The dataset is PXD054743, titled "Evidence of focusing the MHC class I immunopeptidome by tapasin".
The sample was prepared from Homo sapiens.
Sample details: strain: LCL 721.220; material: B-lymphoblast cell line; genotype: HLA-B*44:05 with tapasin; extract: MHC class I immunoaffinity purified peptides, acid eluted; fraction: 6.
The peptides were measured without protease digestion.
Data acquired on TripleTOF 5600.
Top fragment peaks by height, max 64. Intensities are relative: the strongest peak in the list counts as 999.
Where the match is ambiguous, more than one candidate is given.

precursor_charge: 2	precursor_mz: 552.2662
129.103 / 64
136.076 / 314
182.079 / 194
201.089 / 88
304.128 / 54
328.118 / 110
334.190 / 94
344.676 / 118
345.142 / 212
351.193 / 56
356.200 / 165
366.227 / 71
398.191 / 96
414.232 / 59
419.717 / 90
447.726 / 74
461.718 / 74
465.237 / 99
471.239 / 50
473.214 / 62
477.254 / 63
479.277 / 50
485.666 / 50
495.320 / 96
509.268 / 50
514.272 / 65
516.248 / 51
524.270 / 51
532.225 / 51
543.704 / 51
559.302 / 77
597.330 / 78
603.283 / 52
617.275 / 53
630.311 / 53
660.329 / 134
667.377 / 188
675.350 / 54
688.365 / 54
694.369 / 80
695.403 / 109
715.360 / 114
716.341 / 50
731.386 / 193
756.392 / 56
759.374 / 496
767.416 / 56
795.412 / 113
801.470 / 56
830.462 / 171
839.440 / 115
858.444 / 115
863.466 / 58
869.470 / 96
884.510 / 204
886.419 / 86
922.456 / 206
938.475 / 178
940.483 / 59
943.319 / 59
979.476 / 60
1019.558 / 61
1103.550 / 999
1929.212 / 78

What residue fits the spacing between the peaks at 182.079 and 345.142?
The two peaks differ by 163.063; this matches tyrosine (Y), residue mass 163.063.

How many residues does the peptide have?
Length: 9 residues.

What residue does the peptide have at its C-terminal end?
Residue: tyrosine (Y).

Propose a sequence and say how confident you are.
AEM(+15.99)RVGVYY (0.99)

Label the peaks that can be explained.
* 136.076 = immonium Y
* 182.079 = y1
* 201.089 = b2
* 345.142 = y2
* 461.718 = b8++
* 603.283 = b5
* 756.392 = y6
* 759.374 = b7
* 886.419 = y7-NH3
* 922.456 = b8

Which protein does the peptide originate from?
Translocation protein SEC62 (SEC62, Q99442), residues 218 to 226.

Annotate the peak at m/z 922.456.
For m/z 922.456, the assignment is b8: the first 8 residues (AEMRVGVY), charge 1+.